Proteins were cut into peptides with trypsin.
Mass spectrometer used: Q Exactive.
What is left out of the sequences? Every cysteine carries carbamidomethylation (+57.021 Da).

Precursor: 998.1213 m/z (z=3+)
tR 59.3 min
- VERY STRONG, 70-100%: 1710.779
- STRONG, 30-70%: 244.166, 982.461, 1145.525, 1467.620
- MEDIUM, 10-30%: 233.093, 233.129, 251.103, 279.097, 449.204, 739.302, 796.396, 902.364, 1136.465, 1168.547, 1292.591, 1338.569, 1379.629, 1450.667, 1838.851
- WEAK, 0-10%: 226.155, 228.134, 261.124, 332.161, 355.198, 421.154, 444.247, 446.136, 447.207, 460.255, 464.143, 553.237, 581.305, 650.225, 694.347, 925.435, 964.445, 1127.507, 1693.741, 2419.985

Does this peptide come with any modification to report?
Yes. Modification list: oxidation on M7.

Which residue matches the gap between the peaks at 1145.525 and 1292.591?
The two peaks differ by 147.066; this matches phenylalanine (F), residue mass 147.068.

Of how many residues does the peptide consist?
It has 25 residues.

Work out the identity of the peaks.
- 244.166: y2 +PK
- 444.247: y4 +AE
- 581.305: y5 +H
- 796.396: y7 +TN
- 925.435: y8 +E
- 982.461: y9 +G
- 1145.525: y10 +Y
- 1292.591: y11 +F
- 1450.667: y13 +AS
- 1710.779: y15 +PY
- 279.097: b2 +YD
- 1379.629: b11
- 226.155: y2-H2O
- 355.198: y3-H2O
- 964.445: y9-H2O
- 1127.507: y10-H2O
- 1693.741: y15-NH3
- 1136.465: b9-H2O
- 251.103: a2
- 228.134: internal IN
- 233.129: internal PY-CO
- 261.124: internal PY
- 332.161: internal PYA
- 421.154: internal SM(+15.99)W
- 447.207: internal M(+15.99)WL
- 460.255: internal KPYA
- 464.143: internal NDSM(+15.99)

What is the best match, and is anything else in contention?
#1 YDINDSM(+15.99)WLKPYASFYGETNHAEPK | near certain, 99%

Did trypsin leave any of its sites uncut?
No missed cleavages.